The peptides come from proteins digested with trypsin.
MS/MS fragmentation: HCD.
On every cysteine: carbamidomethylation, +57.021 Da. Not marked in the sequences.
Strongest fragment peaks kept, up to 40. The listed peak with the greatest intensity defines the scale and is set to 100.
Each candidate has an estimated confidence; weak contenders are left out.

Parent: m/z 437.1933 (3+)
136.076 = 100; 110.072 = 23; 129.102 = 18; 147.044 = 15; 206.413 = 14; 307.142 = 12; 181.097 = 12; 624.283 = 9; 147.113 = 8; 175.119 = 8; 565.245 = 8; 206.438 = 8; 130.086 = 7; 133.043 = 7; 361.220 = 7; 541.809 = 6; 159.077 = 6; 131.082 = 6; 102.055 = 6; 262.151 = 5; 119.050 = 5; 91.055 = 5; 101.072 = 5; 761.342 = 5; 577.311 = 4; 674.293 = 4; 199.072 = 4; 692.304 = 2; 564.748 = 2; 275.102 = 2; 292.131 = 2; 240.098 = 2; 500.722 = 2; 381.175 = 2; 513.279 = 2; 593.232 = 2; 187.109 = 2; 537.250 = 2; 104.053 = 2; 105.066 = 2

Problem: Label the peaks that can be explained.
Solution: [(147.113, "y1"), (307.142, "y2"), (537.250, "y4"), (624.283, "y5"), (761.342, "y6"), (381.175, "y6++"), (292.131, "b2"), (129.102, "y1-H2O"), (130.086, "y1-NH3"), (500.722, "y8-H2O++"), (564.748, "y9-H2O++"), (565.245, "y9-NH3++"), (275.102, "b2-NH3"), (187.109, "internal SV"), (101.072, "immonium Q"), (102.055, "immonium E"), (104.053, "immonium M"), (110.072, "immonium H"), (133.043, "immonium C(cam)"), (136.076, "immonium Y")]

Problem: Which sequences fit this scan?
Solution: {"YQEQHSVMCK": 0.99}

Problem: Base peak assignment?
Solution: mz=136.076; ion=immonium Y; description=the immonium ion of tyrosine

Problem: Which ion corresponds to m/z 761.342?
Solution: Identity of m/z 761.342: y6 - the last 6 residues (HSVMCK), charge 1+.

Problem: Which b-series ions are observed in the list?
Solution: b2.